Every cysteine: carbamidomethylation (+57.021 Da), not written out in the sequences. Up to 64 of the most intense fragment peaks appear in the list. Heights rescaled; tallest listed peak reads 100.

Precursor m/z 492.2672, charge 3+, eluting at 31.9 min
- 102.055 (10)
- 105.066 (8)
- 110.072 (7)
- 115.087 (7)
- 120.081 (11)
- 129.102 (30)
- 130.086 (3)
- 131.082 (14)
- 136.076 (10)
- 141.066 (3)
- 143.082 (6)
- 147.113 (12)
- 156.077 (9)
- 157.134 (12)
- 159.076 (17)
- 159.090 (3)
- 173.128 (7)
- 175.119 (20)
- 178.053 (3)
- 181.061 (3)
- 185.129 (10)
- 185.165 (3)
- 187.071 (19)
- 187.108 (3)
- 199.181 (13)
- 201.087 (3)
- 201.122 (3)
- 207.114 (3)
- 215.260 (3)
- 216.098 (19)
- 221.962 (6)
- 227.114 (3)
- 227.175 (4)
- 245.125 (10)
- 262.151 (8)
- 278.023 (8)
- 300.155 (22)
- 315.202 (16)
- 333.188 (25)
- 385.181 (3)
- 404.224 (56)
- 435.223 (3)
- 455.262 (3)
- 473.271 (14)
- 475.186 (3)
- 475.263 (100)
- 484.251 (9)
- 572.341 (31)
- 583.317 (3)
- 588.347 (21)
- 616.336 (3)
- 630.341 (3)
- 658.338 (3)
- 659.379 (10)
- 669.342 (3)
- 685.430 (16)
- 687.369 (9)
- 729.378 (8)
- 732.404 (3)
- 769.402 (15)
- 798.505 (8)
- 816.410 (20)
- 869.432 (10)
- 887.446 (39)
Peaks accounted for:
| m/z | ion |
|---|---|
| 175.12 | y1 |
| 262.15 | y2 |
| 333.19 | y3 |
| 404.22 | y4 |
| 475.26 | y5 |
| 588.35 | y6 |
| 659.38 | y7 |
| 159.08 | b2 |
| 616.34 | b6 |
| 687.37 | b7 |
| 816.41 | b8 |
| 887.45 | b9 |
| 245.13 | y2-NH3 |
| 141.07 | b2-H2O |
| 300.16 | b6-NH3(2+) |
| 869.43 | b9-H2O |
| 435.22 | b9-H2O(2+) |
| 131.08 | a2 |
| 115.09 | internal AA-CO |
| 143.08 | internal AA |
| 157.13 | internal AL-CO |
| 185.13 | internal AL |
| 187.07 | internal DA |
| 201.09 | internal AE |
| 102.06 | immonium E |
Shortlist:
- SATKIDAEALAAASR (0.99)
Theoretical neutral mass: 1473.7787 Da; Mass error: +0.7 ppm; Protein: D-3-phosphoglycerate dehydrogenase (serA, Q0RDI9); Position in protein: 49-63; Species: Frankia alni; Residues whose order the peaks leave open: S1-A2, T3-D6

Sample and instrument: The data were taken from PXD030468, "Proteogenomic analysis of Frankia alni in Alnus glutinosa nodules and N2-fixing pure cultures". Sample organism: Frankia alni. The sample: strain: ACN14a. Cleavage enzyme: trypsin. The data come from Q Exactive HF.